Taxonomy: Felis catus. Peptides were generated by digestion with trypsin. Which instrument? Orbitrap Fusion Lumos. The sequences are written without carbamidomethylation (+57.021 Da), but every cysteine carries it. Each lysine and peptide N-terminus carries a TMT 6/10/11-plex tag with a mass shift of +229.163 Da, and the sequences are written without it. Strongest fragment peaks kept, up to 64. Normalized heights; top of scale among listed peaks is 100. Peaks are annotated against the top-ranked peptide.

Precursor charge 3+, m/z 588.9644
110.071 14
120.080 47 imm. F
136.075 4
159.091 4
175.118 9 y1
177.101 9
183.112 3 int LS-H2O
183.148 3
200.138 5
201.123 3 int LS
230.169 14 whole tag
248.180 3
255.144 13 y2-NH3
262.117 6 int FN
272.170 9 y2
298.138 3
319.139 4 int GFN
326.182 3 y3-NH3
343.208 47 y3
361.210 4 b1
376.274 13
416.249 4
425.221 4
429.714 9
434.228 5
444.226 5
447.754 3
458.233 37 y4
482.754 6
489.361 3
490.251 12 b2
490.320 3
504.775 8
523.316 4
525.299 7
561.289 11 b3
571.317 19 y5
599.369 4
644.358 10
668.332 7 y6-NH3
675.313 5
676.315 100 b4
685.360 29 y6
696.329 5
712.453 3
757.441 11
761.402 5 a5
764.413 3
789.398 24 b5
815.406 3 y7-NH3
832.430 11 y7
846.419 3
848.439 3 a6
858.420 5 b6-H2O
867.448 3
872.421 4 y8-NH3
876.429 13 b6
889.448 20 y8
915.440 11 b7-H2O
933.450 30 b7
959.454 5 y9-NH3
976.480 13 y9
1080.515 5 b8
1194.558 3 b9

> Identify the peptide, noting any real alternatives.
* MEADLSGFNIDAPR: high

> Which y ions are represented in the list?
y1, y2, y3, y4, y5, y6, y7, y8 and y9.